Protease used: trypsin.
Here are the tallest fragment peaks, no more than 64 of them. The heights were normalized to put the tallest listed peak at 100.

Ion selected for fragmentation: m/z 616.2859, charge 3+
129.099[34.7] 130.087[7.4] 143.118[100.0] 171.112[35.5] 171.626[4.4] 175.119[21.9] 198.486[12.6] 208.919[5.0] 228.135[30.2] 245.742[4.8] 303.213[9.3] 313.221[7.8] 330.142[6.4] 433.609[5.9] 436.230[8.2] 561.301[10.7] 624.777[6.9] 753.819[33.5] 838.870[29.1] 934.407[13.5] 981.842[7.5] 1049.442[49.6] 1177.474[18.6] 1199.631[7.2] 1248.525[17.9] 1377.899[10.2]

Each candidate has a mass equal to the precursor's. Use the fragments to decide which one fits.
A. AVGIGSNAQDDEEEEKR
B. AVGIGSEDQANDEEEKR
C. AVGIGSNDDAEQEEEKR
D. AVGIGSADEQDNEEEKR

AVGIGSNAQDDEEEEKR, labeled A.

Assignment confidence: 99%
Ions assigned: 143.118 -> a2+, 171.112 -> b2+, 175.119 -> y1+, 228.135 -> b3+, 303.213 -> y2+, 330.142 -> int(GSNA), 561.301 -> y4+, 624.777 -> y10++, 753.819 -> y13++, 838.870 -> y15++, 934.407 -> y7+, 1049.442 -> y8+, 1177.474 -> y9+, 1248.525 -> y10+